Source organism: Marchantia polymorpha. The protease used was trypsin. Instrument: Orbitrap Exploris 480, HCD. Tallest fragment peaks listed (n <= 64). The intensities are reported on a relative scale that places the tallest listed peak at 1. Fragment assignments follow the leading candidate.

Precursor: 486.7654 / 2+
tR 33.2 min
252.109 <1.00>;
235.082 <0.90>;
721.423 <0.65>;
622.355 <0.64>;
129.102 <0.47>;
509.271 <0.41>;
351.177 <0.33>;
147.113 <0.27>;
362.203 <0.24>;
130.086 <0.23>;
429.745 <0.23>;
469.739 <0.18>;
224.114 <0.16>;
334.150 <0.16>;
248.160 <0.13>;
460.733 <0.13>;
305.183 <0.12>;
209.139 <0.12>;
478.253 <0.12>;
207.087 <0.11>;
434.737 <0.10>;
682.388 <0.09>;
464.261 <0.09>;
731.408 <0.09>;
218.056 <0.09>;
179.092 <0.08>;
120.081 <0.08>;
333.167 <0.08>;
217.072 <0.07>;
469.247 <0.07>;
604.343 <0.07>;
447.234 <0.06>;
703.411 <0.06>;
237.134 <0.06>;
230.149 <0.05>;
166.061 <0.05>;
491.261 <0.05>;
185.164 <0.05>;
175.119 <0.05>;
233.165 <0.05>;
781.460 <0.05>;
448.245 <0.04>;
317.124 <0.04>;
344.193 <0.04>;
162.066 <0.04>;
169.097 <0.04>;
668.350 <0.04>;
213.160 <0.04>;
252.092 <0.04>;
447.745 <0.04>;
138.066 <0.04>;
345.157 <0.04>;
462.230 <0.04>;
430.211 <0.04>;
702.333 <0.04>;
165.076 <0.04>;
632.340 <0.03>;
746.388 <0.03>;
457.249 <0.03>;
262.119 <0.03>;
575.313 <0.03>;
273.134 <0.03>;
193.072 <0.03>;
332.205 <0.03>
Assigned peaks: y1 +K (147.113); y2 +T (248.160); y3 +G (305.183); y4 +G (362.203); y5 +F (509.271); y6 +L (622.355); y7 +V (721.423); y8++ +H (429.745); b2 +NH (252.109); b3 +V (351.177); b4 +L (464.261); b6 +FG (668.350); y1-H2O (129.102); y1-NH3 (130.086); y2-H2O (230.149); y4-H2O (344.193); y5-H2O (491.261); y6-H2O (604.343); y7-H2O (703.411); b2-NH3 (235.082); b3-H2O (333.167); b3-NH3 (334.150); b4-NH3 (447.234); a2 (224.114); precursor-NH3++ (478.253); internal VL-CO (185.164); internal HV-CO (209.139); internal VL (213.160); internal HV (237.134); internal FGG (262.119); immonium F (120.081)
Sequence: NHVLFGGTK (confidence 99%)
Modifications: none
Precursor error: -2.7 ppm
Species: Marchantia polymorpha
Neutral mass: 971.516 Da